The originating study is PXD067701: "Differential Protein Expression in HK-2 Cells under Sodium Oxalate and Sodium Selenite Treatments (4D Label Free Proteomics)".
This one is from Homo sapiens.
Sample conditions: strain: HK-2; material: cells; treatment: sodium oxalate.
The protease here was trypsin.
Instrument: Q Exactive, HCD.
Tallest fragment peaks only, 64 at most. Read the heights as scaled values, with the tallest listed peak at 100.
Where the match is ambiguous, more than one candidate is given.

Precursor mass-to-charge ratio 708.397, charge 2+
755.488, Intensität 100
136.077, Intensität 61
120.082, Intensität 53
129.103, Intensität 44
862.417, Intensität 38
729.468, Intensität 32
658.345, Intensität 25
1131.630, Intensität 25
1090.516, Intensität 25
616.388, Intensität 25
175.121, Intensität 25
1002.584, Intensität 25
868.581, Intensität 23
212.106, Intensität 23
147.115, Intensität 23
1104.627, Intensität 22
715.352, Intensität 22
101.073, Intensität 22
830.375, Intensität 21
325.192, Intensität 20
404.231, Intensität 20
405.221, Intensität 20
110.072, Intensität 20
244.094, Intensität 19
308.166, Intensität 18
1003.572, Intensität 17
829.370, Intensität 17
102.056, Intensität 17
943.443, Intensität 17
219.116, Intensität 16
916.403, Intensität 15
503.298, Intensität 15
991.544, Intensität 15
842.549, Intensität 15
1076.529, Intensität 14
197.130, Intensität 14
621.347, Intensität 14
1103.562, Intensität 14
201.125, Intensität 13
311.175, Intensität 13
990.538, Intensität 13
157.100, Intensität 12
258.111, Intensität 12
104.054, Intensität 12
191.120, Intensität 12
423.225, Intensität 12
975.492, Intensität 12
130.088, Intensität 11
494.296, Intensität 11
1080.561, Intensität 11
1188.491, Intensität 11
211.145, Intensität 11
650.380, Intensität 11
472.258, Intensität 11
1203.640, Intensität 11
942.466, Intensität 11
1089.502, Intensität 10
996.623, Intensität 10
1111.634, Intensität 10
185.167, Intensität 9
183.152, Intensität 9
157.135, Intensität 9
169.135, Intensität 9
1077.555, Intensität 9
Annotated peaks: 101.073 [Q immonium]; 102.056 [E immonium]; 129.103 [a2]; 157.100 [b2]; 175.121 [y1]; 404.231 [y3]; 503.298 [y4]; 616.388 [y5]; 621.347 [y10-H2O²⁺]; 729.468 [y6]; 842.549 [y7]; 1002.584 [y8]; 1131.630 [y9]
Rank 1: GVQEC[Carbamidomethyl]ILLVTQR, near certain, 99%
PTMs: carbamidomethylation on C5 | Elemental formula: C60H106N18O19S | Calculated monoisotopic mass: 1414.7602 Da | Matched intensity: 23% | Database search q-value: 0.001 | Order not fixed by the main ion series: G1-V2, T10-Q11